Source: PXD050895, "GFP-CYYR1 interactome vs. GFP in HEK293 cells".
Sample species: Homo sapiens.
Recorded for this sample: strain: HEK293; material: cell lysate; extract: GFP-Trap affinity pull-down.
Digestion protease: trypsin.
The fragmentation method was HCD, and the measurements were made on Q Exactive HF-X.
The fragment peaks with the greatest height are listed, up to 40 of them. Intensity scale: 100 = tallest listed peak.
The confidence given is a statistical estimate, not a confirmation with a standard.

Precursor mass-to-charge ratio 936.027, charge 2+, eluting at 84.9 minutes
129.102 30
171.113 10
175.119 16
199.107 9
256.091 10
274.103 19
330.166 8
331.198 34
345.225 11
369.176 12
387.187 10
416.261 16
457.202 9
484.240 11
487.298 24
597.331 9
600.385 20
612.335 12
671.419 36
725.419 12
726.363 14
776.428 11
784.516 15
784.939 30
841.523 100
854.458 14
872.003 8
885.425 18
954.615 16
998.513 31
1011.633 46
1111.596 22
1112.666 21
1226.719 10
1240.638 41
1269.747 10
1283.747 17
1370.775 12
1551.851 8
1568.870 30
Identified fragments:
y3+ 331.198
y1-H2O+ 129.102
b17-NH3++ 854.458
y12+ 1269.747
b3+ 330.166
Assignment: [Acetyl]-SSLSGKVQTVLGLVEPSK [tentative, 50%]
Probable co-eluting peptide: DGTLKPGDTIIEPTSGNTGIGLALAAAVR (3+), giving y1+ 175.119, b3+ 274.103, y3+ 345.225, b4+ 387.187, y4+ 416.261, y5+ 487.298, y6+ 600.385, b6+ 612.335, y7+ 671.419, y9+ 841.523, b9+ 885.425, y10+ 954.615, b10+ 998.513, y11+ 1011.633, b11+ 1111.596, y13+ 1226.719, b12+ 1240.638, y14+ 1283.747, y15+ 1370.775, y17+ 1568.870